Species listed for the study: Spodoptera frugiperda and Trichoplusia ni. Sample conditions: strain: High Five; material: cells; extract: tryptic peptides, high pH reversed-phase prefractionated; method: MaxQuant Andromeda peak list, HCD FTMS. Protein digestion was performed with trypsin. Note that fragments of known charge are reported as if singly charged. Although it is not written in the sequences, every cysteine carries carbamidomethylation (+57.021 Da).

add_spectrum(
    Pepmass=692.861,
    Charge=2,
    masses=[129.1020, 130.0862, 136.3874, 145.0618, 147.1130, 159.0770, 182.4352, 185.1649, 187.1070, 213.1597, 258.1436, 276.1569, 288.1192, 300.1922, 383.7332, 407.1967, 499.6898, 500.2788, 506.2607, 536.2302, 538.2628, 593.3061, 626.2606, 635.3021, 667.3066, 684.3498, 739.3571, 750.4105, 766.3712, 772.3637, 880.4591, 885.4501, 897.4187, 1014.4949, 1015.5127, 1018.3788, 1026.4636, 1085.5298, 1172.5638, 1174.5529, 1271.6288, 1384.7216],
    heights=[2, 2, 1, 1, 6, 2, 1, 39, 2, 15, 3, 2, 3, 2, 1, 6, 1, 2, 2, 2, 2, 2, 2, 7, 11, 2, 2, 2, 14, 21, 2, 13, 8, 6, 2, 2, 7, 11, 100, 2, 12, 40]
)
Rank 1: LVSAELHEVMEK
Match probability: 99%
Elemental formula: C60H101N15O20S
Calculated monoisotopic mass: 1383.7068 Da
Backbone bonds with an ion: 11 of 11
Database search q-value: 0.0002
Measured neutral mass: 1383.707 Da
Labelled peaks: y10+ = 1172.5638, parent+ = 1384.7216, a2+ = 185.1649, y6+ = 772.3637, b2+ = 213.1597, y7+ = 885.4501, y11+ = 1271.6288, y9+ = 1085.5298, y5+ = 635.3021, y8+ = 1014.4949, y3+ = 407.1967, y1+ = 147.1130, y2-H2O+ = 258.1436, int. SAE = 288.1192, y4+ = 506.2607, b3+ = 300.1922, parent-NH3++ = 684.3498, y1-NH3+ = 130.0862, int. VS = 187.1070, int. SA = 159.0770, y1-H2O+ = 129.1020, y2+ = 276.1569, b7+ = 750.4105